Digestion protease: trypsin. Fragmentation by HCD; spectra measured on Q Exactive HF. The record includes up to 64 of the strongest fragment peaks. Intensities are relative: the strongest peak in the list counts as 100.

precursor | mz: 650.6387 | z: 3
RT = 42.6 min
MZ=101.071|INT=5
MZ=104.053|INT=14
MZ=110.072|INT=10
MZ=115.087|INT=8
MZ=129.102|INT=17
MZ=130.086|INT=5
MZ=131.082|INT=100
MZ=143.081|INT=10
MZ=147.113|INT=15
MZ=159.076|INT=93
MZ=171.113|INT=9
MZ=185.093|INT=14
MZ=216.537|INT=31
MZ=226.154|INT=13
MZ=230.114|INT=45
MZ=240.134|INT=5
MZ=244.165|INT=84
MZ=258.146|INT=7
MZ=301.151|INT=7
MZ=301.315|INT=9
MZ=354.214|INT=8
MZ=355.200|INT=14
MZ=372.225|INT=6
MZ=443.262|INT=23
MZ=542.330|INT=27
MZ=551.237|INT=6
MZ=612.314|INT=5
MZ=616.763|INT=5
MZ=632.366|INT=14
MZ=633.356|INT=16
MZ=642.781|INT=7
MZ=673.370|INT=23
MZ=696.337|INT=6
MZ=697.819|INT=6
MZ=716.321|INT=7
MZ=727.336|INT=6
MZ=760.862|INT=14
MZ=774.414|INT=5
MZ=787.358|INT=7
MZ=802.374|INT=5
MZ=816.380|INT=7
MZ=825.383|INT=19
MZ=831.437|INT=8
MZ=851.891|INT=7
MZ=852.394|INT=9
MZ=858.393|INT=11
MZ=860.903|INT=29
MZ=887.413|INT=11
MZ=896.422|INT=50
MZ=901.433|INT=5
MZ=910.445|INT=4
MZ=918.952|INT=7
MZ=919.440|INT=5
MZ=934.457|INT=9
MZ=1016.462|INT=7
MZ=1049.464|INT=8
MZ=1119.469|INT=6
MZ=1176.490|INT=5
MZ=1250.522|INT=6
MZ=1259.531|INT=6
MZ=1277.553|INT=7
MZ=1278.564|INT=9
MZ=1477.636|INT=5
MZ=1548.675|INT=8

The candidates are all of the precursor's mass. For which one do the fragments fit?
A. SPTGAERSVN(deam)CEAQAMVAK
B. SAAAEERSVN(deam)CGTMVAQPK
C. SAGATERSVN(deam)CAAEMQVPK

Select B (SAAAEERSVN(deam)CGTMVAQPK).

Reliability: 0.99
Fragment annotation: 131.082 [a2]; 159.076 [b2]; 244.165 [y2]; 896.422 [y17++]; 230.114 [b3]; 860.903 [y16++]; 542.330 [y5]; 443.262 [y4]; 673.370 [y6]; 825.383 [y15++]; 129.102 [y1-H2O]; 147.113 [y1]; 104.053 [immonium M]; 760.862 [y14++]; 355.200 [y3-NH3]; 226.154 [y2-H2O]; 887.413 [y17-H2O++]; 143.081 [int AA]; 171.113 [int VA]; 1278.564 [b13 isotope]; 934.457 [y9]; 852.394 [y16-NH3++]; 1049.464 [y10]; 115.087 [int AA-CO]; 354.214 [y3-H2O]; 831.437 [y8]; 1277.553 [b13]; 301.151 [b4]; 816.380 [y15-H2O++]; 851.891 [y16-H2O++]; 1016.462 [b10]; 1119.469 [b11]; 372.225 [y3]; 696.337 [y13++]; 1259.531 [b13-H2O]; 551.237 [b11-H2O++]; 130.086 [y1-NH3]; 802.374 [b8]; 1176.490 [b12]; 101.071 [immonium Q]; 901.433 [b9]; 774.414 [y7]